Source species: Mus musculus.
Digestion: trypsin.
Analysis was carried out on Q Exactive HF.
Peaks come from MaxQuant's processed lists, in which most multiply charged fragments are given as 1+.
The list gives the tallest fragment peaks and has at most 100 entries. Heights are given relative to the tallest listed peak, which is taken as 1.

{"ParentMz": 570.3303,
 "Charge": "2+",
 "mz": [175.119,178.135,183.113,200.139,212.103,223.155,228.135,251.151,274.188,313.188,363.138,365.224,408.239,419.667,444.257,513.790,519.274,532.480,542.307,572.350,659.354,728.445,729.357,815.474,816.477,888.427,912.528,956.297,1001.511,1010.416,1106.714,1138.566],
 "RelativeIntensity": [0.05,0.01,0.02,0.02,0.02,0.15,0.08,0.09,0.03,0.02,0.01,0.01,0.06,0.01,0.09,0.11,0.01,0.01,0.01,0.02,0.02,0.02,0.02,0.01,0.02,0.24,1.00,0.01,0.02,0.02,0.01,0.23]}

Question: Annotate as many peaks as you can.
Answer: 175.119 y1 +R, 444.257 y4 +PTA, 572.350 y5 +K, 728.445 y7 +GV, 815.474 y8 +S, 408.239 y8++, 912.528 y9 +P, 513.790 y10++ +N, 228.135 b2 +IN, 200.139 a2, 212.103 internal NP

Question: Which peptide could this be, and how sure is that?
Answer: INPSGVKPTAR
Reliability: 99%